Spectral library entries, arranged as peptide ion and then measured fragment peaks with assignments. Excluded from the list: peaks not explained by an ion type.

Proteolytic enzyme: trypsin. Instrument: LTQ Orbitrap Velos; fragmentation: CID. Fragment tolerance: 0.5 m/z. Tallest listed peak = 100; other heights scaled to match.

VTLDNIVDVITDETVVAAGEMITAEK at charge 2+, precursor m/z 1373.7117
692.4 8 y6
853.5 11 b8-NH3
870.6 9 b8
878.5 42 y8
879.5 23 y8 isotope
949.5 45 y9
950.5 31 y9 isotope
969.5 9 b9
1020.6 88 y10
1021.5 63 y10 isotope
1064.7 8 b10-H2O
1119.6 100 y11
1120.6 67 y11 isotope
1218.6 20 y12
1298.7 12 b12
1319.7 22 y13
1320.7 22 y13 isotope
1448.8 18 y14
1510.8 11 b14-H2O
1528.9 9 b14
1529.8 9 b14 isotope
1563.8 20 y15
1564.9 23 y15 isotope
1609.9 18 b15-H2O
1610.8 25 b15-NH3
1611.9 11 b15-NH3 isotope
1627.8 30 b15
1628.9 25 b15 isotope
1664.8 66 y16
1708.9 12 b16-H2O
1709.8 13 b16-H2O isotope
1726.9 15 b16
1777.9 38 y17
1798.0 11 b17
1799.0 9 b17 isotope
1852.0 10 b18-NH3
1869.1 10 b18
1876.9 11 y18
1878.1 11 y18 isotope
1992.1 13 y19
Est. probability: 99%

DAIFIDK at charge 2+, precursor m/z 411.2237
159.1 13 a2
187.1 20 b2
262.2 4 y2
272.1 5 a3
282.2 5 b3-H2O
300.1 26 b3
318.2 9 y5++
375.3 10 y3
376.5 2 y3 isotope
402.1 34 parent-H2O++
447.2 6 b4
522.3 100 y4
560.4 3 b5
635.5 87 y5
Est. probability: 90%

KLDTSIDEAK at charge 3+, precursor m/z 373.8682
201.1 4 y2-NH3
273.2 5 b5++
288.2 10 y5++
320.7 29 b6-H2O++
329.5 29 b6++
347.2 22 y3
357.1 18 b3
387.2 20 b7++
444.2 2 y4-H2O
458.2 3 b4
462.2 100 y4
463.3 13 y4 isotope
527.3 5 b5-H2O
545.3 21 b5
546.3 5 b5 isotope
575.4 7 y5
658.4 7 b6
773.4 3 b7
Est. probability: 99%

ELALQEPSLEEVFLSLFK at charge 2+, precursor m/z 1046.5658
427.3 2 b4
494.3 4 y4
537.3 2 b5-H2O
538.4 2 b5-NH3
555.3 4 b5
607.4 2 y5
666.4 7 b6-H2O
684.4 11 b6
685.3 3 b6 isotope
754.4 7 y6
755.6 3 y6 isotope
833.6 3 y14++
853.7 3 y7
890.0 4 y15++
925.7 5 y16++
981.6 3 b9
982.7 7 y8
983.6 2 y8 isotope
1110.6 2 b10
1111.7 9 y9
1112.7 5 y9 isotope
1224.8 3 y10
1225.8 2 y10 isotope
1311.8 4 y11
1338.8 3 b12
1339.8 2 b12 isotope
1408.8 100 y12
1409.8 66 y12 isotope
1537.8 27 y13
1538.9 23 y13 isotope
1598.9 2 b14
1599.9 2 b14 isotope
1665.9 10 y14
1666.9 7 y14 isotope
Est. probability: 99%

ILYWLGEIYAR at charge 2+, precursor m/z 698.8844
227.1 6 b2
390.2 8 b3
409.2 13 y3
522.3 17 y4
548.3 10 a4
576.3 42 b4
577.4 9 b4 isotope
585.7 37 y9++
651.4 13 y5
661.4 22 a5
689.4 37 b5
690.3 8 b5 isotope
708.4 100 y6
709.4 19 y6 isotope
746.5 6 b6
821.5 53 y7
822.5 9 y7 isotope
875.6 21 b7
876.5 6 b7 isotope
988.5 12 b8
1007.5 38 y8
1008.5 12 y8 isotope
1151.6 6 b9
1170.6 46 y9
1171.6 13 y9 isotope
1222.7 4 b10
Est. probability: 99%

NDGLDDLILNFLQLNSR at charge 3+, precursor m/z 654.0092
262.2 8 y2
358.2 6 y3-H2O
365.7 9 y6++
376.2 35 y3
400.3 8 b4
439.3 10 y7++
471.4 6 y4-H2O
485.3 10 b9++
489.3 68 y4
490.3 7 y4 isotope
496.4 11 y8++
552.9 37 y9++
599.4 11 y5-H2O
600.4 18 y10-H2O++ or y5-NH3
609.4 15 y10++
616.0 70 b11++
617.4 100 y5
618.4 21 y5 isotope
672.3 25 b12++
713.5 7 y6-NH3
730.5 65 y6
731.6 15 y6 isotope
736.6 28 b13++
743.3 17 b7
771.9 15 y13-H2O++
780.9 17 y13++
793.1 56 b14++
837.7 9 y14++
850.4 11 b15++
856.4 63 b8
857.3 31 b8 isotope
866.1 42 y15++
877.5 16 y7
893.7 18 b16++
952.5 7 b9-NH3
969.4 25 b9
991.6 19 y8
992.7 6 y8 isotope
1083.5 29 b10
1084.6 11 b10 isotope
1213.6 7 b11-NH3
1230.6 34 b11
1231.7 11 b11 isotope
Est. probability: 99%